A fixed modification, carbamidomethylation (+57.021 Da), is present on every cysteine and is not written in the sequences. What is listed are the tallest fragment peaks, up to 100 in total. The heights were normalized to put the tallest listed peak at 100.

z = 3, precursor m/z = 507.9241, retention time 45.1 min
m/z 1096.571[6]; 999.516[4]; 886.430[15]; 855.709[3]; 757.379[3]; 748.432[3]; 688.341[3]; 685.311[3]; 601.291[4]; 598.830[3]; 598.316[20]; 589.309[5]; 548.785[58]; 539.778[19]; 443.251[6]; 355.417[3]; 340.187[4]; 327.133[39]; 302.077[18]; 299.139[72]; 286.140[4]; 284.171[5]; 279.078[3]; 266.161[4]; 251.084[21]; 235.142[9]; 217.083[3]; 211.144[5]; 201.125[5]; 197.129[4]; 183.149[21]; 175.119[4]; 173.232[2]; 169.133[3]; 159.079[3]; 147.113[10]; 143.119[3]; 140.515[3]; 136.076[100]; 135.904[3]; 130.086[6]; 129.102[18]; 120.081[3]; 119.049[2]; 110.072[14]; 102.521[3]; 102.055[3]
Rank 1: YYVPLEESEKHK (near certain, 99%)
PTMs: none | Calculated monoisotopic mass: 1520.7511 Da | Precursor error: -0.4 ppm | Matched intensity: 80% | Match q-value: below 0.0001 | Protein match: AP-2 complex subunit sigma (AP17, Q84WL9) | Order not fixed by the main ion series: E7-K10
Fragment matches:
m/z 102.055: E immonium
m/z 110.072: H immonium
m/z 129.102: y(1)-H2O
m/z 130.086: y(1)-NH3
m/z 136.076: Y immonium
m/z 147.113: y(1)
m/z 169.133: int VP-CO
m/z 183.149: int PL-CO
m/z 197.129: int VP
m/z 211.144: int PL
m/z 217.083: int ES
m/z 266.161: y(2)-H2O
m/z 284.171: y(2)
m/z 299.139: a(2)
m/z 327.133: b(2)
m/z 340.187: int PLE
m/z 539.778: y(9)-H2O^2
m/z 548.785: y(9)^2
m/z 589.309: y(10)-H2O^2
m/z 598.316: y(10)^2
m/z 688.341: b(11)^2
m/z 757.379: y(6)
m/z 886.430: y(7)
m/z 999.516: y(8)
m/z 1096.571: y(9)

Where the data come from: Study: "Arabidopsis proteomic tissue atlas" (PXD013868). Taxon: Arabidopsis thaliana. Conditions of this sample: strain: Columbia-0; genotype: wild type. Digestion enzyme: trypsin. Run on Q Exactive HF, fragmented with HCD.